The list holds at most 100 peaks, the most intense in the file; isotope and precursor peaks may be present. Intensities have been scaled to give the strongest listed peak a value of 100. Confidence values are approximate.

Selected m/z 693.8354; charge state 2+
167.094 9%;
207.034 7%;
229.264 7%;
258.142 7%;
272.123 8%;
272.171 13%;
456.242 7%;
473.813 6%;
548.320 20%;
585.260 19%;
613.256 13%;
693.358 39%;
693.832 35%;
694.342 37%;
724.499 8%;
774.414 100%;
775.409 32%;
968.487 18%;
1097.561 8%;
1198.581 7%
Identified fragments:
y2	272.171
y4	548.320
y6	774.414
y7^2	456.242
y8	968.487
y10	1198.581
b6	613.256
b3-H2O	272.123
a6	585.260
p^2	693.832
Proposed sequence: STTEGHPEYLPR
Estimated probability: 99%
Also possible: none close
Theoretical neutral mass: 1385.6575 Da
Precursor error: -0.9 ppm
Bonds covered: 6 of 11
Order not fixed by the main ion series: S1-T2, T3-E4, P7-E8, Y9-L10, P11-R12

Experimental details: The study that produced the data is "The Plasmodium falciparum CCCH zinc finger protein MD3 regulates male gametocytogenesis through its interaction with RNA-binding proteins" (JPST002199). Recorded for this sample: organism: Plasmodium falciparum. The protein sample was treated with trypsin for digestion. Fragmentation by HCD.